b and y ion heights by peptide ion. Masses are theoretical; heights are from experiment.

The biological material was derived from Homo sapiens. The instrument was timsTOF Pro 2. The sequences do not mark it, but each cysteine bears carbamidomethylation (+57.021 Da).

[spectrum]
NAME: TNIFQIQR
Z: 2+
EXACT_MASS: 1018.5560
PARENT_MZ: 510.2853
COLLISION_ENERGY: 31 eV
Peak m/z	Relative %	Annotation
303.178	31	y2
329.182	27	b3
416.262	55	y3
476.250	36	b4
544.320	75	y4
604.309	18	b5
691.389	100	y5
804.473	69	y6
845.452	19	b7
918.516	4	y7

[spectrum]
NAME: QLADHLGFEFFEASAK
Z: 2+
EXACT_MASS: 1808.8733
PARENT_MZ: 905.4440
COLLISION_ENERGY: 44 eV
Peak m/z	Relative %	Annotation
313.187	100	b3
376.219	35	y4
428.214	66	b4
505.262	35	y5
565.273	27	b5
652.330	34	y6
678.357	49	b6
799.398	32	y7
928.441	34	y8
1075.510	57	y9
1132.531	34	y10
1245.615	32	y11
1382.674	21	y12
1505.706	14	b13
1568.738	19	y14

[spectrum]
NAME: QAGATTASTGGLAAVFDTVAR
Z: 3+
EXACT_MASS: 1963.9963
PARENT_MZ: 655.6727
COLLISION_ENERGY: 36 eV
Peak m/z	Relative %	Annotation
560.311	13	y11^2+
561.299	65	y5
601.294	97	b7
708.367	100	y6
807.436	94	y7
878.473	91	y8
903.417	92	b11
949.510	92	y9
1158.575	74	b14

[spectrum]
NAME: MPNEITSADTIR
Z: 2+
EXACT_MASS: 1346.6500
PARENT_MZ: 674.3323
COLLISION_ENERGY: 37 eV
Peak m/z	Relative %	Annotation
343.143	39	b3
389.251	45	y3
575.315	81	y5
662.347	70	y6
686.318	73	b6
763.394	100	y7
876.479	56	y8
1005.521	66	y9
1060.462	43	b10
1119.564	21	y10
1173.546	39	b11
1216.617	58	y11

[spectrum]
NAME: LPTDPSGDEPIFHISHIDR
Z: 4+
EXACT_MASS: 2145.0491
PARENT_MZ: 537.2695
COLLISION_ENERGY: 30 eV
Peak m/z	Relative %	Annotation
427.219	52	b4
439.236	100	y7^2+
512.770	62	y8^2+
524.271	46	b5
569.312	52	y9^2+
611.304	37	b6
617.838	52	y10^2+
627.321	36	y5
668.325	39	b7
682.359	58	y11^2+
739.873	27	y12^2+
740.405	43	y6
783.352	55	b8
811.900	34	y14^2+
860.426	37	y15^2+
877.464	30	y7
912.395	40	b9
1024.532	23	y8
1234.669	17	y10
1269.600	32	b12

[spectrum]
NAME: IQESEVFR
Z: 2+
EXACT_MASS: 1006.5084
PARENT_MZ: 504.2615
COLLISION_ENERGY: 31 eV
Peak m/z	Relative %	Annotation
242.150	19	b2
322.187	39	y2
371.193	27	b3
421.256	23	y3
550.298	22	y4
637.330	29	y5
766.373	100	y6
894.432	56	y7

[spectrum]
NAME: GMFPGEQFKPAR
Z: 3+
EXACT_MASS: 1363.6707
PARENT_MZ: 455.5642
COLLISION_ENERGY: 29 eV
Peak m/z	Relative %	Annotation
343.209	42	y3
373.719	25	y6^2+
438.240	25	y7^2+
466.751	30	y8^2+
471.304	18	y4
490.212	3	b5
515.277	100	y9^2+
588.812	18	y10^2+
618.372	16	y5
746.431	41	y6
875.473	10	y7
932.495	33	y8
1029.548	13	y9

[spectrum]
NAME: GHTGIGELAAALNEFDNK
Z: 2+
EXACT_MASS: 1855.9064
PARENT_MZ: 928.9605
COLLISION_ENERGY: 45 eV
Peak m/z	Relative %	Annotation
195.088	56	b2
261.156	71	y2
296.135	48	b3
353.157	100	b4
376.183	44	y3
466.241	71	b5
523.251	51	y4
523.262	18	b6
652.294	40	y5
652.305	81	b7
765.389	64	b8
766.337	50	y6
836.426	37	b9
879.421	37	y7
907.463	67	b10
950.458	26	y8
978.500	66	b11
1021.495	37	y9
1091.584	47	b12
1092.532	49	y10
1205.616	71	y11
1205.627	43	b13
1334.659	17	y12
1334.670	15	b14
1391.680	25	y13
1481.738	10	b15
1504.764	26	y14
1561.786	52	y15

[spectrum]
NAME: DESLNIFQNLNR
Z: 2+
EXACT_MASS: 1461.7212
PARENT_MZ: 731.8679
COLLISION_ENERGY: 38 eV
Peak m/z	Relative %	Annotation
245.077	92	b2
289.162	100	y2
332.109	66	b3
516.289	72	y4
559.236	81	b5
644.347	31	y5
672.320	89	b6
791.416	65	y6
819.388	79	b7
904.500	92	y7
1018.543	27	y8
1061.490	68	b9
1174.574	35	b10
1218.659	29	y10

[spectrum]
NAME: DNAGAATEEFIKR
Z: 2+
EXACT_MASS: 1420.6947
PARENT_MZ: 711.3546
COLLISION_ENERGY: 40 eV
Peak m/z	Relative %	Annotation
230.077	46	b2
301.114	20	b3
303.214	51	y2
416.298	12	y3
429.173	50	b5
500.210	24	b6
563.366	37	y4
601.258	64	b7
692.409	45	y5
821.452	51	y6
922.499	100	y7
993.536	47	y8
1006.411	33	b10
1064.573	14	y9
1121.595	17	y10
1192.632	17	y11

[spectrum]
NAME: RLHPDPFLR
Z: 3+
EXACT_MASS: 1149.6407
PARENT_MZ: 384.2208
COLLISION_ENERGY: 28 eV
Peak m/z	Relative %	Annotation
288.203	34	y2
310.169	25	b5^2+
407.251	70	b3
435.271	41	y3
441.235	27	y7^2+
532.324	100	y4
619.331	31	b5
647.351	23	y5
716.384	10	b6
744.404	23	y6
863.452	4	b7

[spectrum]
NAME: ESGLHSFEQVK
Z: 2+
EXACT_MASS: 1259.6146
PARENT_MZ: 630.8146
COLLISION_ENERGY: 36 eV
Peak m/z	Relative %	Annotation
246.181	25	y2
387.187	9	b4
503.282	27	y4
524.246	20	b5
650.351	26	y5
737.383	100	y6
758.347	15	b7
874.442	26	y7
887.389	33	b8
987.526	24	y8
1015.448	23	b9
1044.547	22	y9
1114.516	8	b10
1131.579	16	y10

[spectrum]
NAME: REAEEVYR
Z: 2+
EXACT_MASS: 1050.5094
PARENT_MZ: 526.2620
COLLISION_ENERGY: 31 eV
Peak m/z	Relative %	Annotation
338.182	70	y2
486.231	60	b4
566.293	85	y4
615.273	72	b5
695.336	63	y5
714.342	64	b6
766.373	100	y6
877.405	43	b7
895.416	100	y7